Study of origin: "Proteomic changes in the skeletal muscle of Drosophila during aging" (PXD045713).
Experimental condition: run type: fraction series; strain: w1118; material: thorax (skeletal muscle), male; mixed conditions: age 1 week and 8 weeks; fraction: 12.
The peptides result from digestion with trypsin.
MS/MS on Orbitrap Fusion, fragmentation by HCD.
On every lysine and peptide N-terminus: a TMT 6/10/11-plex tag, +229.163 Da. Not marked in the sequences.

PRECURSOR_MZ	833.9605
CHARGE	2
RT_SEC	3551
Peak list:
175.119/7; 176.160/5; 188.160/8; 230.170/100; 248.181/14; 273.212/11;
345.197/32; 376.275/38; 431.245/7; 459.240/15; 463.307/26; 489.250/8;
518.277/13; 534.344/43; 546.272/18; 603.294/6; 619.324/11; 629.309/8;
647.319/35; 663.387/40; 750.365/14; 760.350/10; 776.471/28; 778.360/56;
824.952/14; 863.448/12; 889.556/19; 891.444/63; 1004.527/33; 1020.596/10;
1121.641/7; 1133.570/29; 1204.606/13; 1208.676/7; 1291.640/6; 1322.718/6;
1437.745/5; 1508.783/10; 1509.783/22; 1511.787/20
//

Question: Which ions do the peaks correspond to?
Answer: 376.28: y1 +K; 463.31: y2 +S; 534.34: y3 +A; 663.39: y4 +E; 776.47: y5 +I; 889.56: y6 +L; 1020.60: y7 +M; 1121.64: y8 +T; 1208.68: y9 +S; 1322.72: y10 +N; 345.20: b1 +D; 459.24: b2 +N; 546.27: b3 +S; 647.32: b4 +T; 778.36: b5 +M; 891.44: b6 +L; 1004.53: b7 +I; 1133.57: b8 +E; 1204.61: b9 +A; 1291.64: b10 +S; 629.31: b4-H2O; 760.35: b5-H2O; 431.25: a2; 518.28: a3; 619.32: a4; 750.37: a5; 863.45: a6; 824.95: precursor-H2O^2; 230.17: cleaved tag

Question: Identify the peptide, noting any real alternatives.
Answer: DNSTMLIEASK 99%

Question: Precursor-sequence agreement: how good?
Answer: Computed m/z 833.9579, giving +3.1 ppm error.

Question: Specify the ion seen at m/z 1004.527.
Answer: The peak at m/z 1004.527 is the ion b7, which here means the first 7 residues (DNSTMLI), charge 1+.

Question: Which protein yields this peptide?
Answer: Ankyrin repeat and KH domain-containing protein mask (mask, Q9VCA8), residues 1014 to 1024; the same sequence is also encoded elsewhere (other genes: 1).